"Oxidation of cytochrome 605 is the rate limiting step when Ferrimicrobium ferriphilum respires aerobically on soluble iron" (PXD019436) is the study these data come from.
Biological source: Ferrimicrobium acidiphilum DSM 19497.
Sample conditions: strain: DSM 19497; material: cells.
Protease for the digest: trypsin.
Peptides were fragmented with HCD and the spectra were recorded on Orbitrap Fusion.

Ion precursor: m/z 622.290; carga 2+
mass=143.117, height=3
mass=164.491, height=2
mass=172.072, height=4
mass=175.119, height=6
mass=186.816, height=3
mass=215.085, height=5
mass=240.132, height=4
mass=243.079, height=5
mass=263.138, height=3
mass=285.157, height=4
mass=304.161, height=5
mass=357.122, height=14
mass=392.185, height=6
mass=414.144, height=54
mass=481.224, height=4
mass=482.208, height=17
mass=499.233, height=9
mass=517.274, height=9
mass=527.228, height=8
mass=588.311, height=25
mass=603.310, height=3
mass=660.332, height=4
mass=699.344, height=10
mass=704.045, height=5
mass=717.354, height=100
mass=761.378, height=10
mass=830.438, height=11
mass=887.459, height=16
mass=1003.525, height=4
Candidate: C[+39.9949]VNGIEANVER (confidence 0.75)
Fragment ions:
| m/z | ion |
|---|---|
| 717.35 | y6 |
| 414.14 | b4 |
| 588.31 | y5 |
| 887.46 | y8 |
| 357.12 | b3 |
| 830.44 | y7 |
| 699.34 | y6-H2O |
| 517.27 | y4 |
| 499.23 | a5 |
| 527.23 | b5 |
| 175.12 | y1 |
| 304.16 | y2 |
| 243.08 | b2 |
| 215.09 | a2 |
| 172.07 | NG internal |
| 285.16 | NGI internal |